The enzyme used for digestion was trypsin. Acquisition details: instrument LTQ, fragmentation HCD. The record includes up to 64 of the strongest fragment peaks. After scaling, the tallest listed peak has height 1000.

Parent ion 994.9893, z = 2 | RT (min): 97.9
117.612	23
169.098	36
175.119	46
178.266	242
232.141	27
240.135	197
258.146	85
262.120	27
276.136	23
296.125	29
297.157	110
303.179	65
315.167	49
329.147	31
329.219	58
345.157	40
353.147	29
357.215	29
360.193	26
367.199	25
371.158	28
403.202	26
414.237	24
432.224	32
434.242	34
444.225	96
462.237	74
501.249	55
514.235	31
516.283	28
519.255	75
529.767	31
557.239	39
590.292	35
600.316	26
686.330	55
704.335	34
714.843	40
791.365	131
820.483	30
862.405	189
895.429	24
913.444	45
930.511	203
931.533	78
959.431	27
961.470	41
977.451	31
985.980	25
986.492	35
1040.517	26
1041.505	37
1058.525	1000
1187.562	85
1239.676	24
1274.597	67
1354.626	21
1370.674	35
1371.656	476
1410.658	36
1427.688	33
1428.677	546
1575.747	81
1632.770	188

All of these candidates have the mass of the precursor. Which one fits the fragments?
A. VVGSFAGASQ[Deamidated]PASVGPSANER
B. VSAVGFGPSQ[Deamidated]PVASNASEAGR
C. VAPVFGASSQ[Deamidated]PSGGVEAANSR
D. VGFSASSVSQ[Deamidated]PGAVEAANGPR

The answer is B, VSAVGFGPSQ[Deamidated]PVASNASEAGR.

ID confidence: 0.99
Marked peaks:
mz,ion
169.098,b2-H2O
175.119,y1
232.141,y2
240.135,b3-H2O
258.146,b3
262.120,int(GFG)
303.179,y3
315.167,int(SAVG)
329.219,a4
357.215,b4
371.158,int(GPSQ[Deamidated])
414.237,b5
432.224,y4
501.249,y5-H2O
519.255,y5
529.767,y11++
590.292,y6
600.316,b7-H2O
686.330,y14++
704.335,y7
714.843,y15++
791.365,y8
862.405,y9
913.444,b10-H2O
961.470,y10
985.980,prec-H2O++
1040.517,y11-H2O
1041.505,y11-NH3
1058.525,y11
1187.562,y12
1274.597,y13
1354.626,y14-NH3
1371.656,y14
1410.658,y15-H2O
1428.677,y15
1575.747,y16
1632.770,y17